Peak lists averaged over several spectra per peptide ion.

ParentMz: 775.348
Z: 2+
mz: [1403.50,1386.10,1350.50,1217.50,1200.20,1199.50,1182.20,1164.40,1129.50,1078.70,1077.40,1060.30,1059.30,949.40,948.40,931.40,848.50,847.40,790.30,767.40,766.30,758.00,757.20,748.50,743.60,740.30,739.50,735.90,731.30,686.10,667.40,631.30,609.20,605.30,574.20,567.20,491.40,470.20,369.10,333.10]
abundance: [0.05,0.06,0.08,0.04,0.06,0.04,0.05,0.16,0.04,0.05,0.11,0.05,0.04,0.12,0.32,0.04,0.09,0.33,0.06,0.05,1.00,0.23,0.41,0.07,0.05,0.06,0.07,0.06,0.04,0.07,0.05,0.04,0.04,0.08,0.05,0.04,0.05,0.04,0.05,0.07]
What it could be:
1) QADASETGGQNSAWK | confident, 99%
Intensity explained: 64% | Residues whose order the peaks leave open: Q1-A2, D3-A4, G9-Q10, S12-A13, W14-K15
Ions assigned:
mz,ion
333.10,y2
369.10,b4-NH3
574.20,a6
605.30,y5
686.10,b7-NH3
766.30,prec-H2O^2
790.30,y7
847.40,y8
848.50,y8 iso1
931.40,y9-NH3
948.40,y9
949.40,y9 iso1
1059.30,b11
1060.30,y10-NH3
1077.40,y10
1129.50,b12-NH3
1164.40,y11
1199.50,b13-H2O
1350.50,y13

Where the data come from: Species: Schizosaccharomyces pombe. Ion dissociation was performed by CID. MS2 resolution: low (0.5 m/z tolerance).